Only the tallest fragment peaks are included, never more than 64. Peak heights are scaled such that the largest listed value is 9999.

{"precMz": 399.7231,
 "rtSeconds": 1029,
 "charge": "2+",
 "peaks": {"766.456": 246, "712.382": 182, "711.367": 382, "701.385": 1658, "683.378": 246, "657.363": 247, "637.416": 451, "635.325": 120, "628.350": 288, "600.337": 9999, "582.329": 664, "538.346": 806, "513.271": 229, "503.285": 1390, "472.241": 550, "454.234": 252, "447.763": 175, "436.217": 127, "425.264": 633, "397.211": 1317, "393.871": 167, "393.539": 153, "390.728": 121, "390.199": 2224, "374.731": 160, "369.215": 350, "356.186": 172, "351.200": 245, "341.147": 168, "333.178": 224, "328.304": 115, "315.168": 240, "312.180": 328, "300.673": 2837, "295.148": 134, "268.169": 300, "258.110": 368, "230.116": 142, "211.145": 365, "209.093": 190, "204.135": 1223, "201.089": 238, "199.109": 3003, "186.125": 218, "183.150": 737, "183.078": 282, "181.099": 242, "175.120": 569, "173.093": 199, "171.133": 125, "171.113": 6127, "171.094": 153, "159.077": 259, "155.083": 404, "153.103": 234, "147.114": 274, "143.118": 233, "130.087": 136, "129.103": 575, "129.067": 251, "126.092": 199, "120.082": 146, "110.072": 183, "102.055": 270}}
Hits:
- PTPLGEGK (0.99)
Modifications: none | Chemical formula: C35H59N9O12 | Monoisotopic mass: 797.4283 Da | Precursor mass error: +4.2 ppm | Share of listed intensity explained: 78% | Observed mass: 797.432 Da | Termini: one end was not made by the enzyme | Order not shown by the fragments: none
Assignments:
immonium E	102.055
y1-H2O+	129.103
y1-NH3+	130.087
y1+	147.114
a2+	171.113
b2-H2O+	181.099
internal-PL-CO	183.150
y2-H2O+	186.125
b2+	199.109
y2+	204.135
internal-PL	211.145
a3+	268.169
y6++	300.673
y3-H2O+	315.168
y3+	333.178
y7++	351.200
internal-TPLG	369.215
y4+	390.199
internal-PLGE	397.211
internal-PLGEG	454.234
y5+	503.285
y6-H2O+	582.329
y6+	600.337
y7-H2O+	683.378
y7+	701.385

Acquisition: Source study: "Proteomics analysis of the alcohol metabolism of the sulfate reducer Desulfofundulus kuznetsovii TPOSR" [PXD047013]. The sample was prepared from Desulfofundulus sp. TPOSR. Conditions of this sample: strain: TPOSR (DSM 110707); genome: GCF_011393055.1; material: cells; treatment: lactate (20 mM) as electron donor; time: mid-exponential phase. Proteins were proteolysed with trypsin. Instrument: Orbitrap Exploris 480 (fragmentation by HCD).